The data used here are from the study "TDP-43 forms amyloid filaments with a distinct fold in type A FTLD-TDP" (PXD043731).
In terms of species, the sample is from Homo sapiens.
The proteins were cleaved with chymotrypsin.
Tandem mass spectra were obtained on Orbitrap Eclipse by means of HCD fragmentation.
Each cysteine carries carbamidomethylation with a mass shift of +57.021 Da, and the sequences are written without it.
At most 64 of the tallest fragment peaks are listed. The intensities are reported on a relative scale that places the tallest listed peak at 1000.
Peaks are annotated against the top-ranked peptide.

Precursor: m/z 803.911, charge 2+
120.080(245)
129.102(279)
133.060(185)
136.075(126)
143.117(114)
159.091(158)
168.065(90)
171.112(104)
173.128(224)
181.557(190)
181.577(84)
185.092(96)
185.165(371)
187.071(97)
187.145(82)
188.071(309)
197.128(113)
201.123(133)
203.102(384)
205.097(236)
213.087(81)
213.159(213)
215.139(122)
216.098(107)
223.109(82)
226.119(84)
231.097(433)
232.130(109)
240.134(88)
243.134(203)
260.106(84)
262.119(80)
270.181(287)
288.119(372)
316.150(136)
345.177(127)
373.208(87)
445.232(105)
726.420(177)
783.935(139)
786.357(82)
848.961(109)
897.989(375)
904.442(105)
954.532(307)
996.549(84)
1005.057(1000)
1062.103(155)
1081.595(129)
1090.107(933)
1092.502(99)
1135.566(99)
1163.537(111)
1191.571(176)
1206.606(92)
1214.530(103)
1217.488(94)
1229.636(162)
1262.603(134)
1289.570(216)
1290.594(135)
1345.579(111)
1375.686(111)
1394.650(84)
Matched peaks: [(133.060, "y1 +N"), (232.130, "y2 +V"), (1135.566, "y10"), (1206.606, "y11 +A"), (1394.650, "y13 +GM"), (213.159, "b2 +VL"), (270.181, "b3 +G"), (1191.571, "b11"), (1375.686, "b13 +IA"), (185.165, "a2"), (120.080, "immonium F")]
Top candidate: VLGMAEEFKGEIAVN (0.95)
Modifications: none
Monoisotopic mass: 1605.8072 Da
Backbone bonds with an ion: 7 of 14
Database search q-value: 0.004
Protein: Hydroxysteroid dehydrogenase-like protein 2 (HSDL2, Q6YN16)
Residues: 179-193
Species: Homo sapiens
Precursor neutral mass: 1605.807 Da
Order not shown by the fragments: V1-L2, E6-E11, I12-A13